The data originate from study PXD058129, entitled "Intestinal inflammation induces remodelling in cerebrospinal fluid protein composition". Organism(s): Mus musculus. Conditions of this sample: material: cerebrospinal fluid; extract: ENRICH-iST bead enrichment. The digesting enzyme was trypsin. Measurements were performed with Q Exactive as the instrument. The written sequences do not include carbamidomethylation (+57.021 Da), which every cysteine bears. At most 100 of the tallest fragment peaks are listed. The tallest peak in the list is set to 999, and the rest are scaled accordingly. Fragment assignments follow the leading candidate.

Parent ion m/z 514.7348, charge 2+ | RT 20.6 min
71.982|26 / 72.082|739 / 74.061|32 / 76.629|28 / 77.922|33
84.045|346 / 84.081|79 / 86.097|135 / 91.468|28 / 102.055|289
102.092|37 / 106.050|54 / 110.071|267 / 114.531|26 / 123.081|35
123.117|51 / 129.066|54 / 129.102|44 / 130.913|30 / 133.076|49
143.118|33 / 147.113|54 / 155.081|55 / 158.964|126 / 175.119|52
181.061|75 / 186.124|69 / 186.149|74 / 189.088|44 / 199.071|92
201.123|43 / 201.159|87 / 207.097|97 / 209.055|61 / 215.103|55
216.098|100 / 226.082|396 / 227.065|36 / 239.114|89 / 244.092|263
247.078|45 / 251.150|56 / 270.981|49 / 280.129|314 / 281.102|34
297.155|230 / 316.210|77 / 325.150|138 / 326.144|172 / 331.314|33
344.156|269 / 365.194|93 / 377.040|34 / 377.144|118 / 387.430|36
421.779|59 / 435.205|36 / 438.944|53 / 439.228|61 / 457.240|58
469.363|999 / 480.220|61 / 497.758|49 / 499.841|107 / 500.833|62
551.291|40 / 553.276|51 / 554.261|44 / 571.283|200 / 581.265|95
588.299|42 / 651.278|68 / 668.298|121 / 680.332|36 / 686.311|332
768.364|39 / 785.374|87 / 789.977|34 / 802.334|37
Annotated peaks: 106.050: y1, 207.097: y2, 344.156: y3, 457.240: y4, 571.283: y5, 686.311: y6, 785.374: y7, 244.092: b2, 189.088: y2-H2O, 326.144: y3-H2O, 439.228: y4-H2O, 553.276: y5-H2O, 554.261: y5-NH3, 226.082: b2-H2O, 227.065: b2-NH3, 325.150: b3-H2O, 102.055: a1, 216.098: a2, 215.103: internal VD, 239.114: internal HT, 251.150: internal LH, 365.194: internal NLH, 480.220: internal DNLH, 72.082: Imm-V, 74.061: Imm-T, 84.045: Imm-E-H2O, 86.097: Imm-L/I, 110.071: Imm-H
Leading candidate: ENVDNLHTS
ID confidence: 0.99
PTMs: none
Chemical formula: C41H65N13O18
Mass error: -1.9 ppm
Bonds covered: 7 of 8
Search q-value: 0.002
From protein: Apolipoprotein A-IV (Apoa4, P06728)
Protein positions: 170-178
Protein's organism: Mus musculus
Termini: one end was not made by the enzyme
Residues the ladder does not order: E1-N2